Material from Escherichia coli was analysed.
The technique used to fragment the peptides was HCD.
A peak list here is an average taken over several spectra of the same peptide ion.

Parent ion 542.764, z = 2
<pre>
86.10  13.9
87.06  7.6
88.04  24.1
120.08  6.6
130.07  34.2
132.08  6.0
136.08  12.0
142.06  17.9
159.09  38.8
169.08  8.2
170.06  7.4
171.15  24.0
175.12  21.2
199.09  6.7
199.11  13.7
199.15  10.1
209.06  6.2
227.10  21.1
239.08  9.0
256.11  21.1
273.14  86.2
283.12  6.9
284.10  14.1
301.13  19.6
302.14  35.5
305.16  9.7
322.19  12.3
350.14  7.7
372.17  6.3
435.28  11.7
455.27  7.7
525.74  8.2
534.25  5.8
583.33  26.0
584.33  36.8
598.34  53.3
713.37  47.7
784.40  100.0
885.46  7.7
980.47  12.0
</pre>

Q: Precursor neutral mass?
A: (m/z − 1.00728) × 2 = 1083.513 Da.

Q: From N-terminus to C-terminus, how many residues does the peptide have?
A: 8 residues.

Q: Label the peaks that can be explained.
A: 175.12 (y1 +R); 322.19 (y2 +F); 435.28 (y3 +L); 598.34 (y4 +Y); 713.37 (y5 +D); 784.40 (y6 +A); 301.13 (b2 +NW); 372.17 (b3 +A); 305.16 (y2-NH3); 283.12 (b2-H2O); 87.06 (a1); 273.14 (a2); 534.25 (parent-NH3^2); 350.14 (int. ADY); 86.10 (L/I immonium); 88.04 (D immonium); 120.08 (F immonium); 136.08 (Y immonium); 159.09 (W immonium)

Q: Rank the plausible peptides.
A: NWADYLFR
Posterior probability: 0.99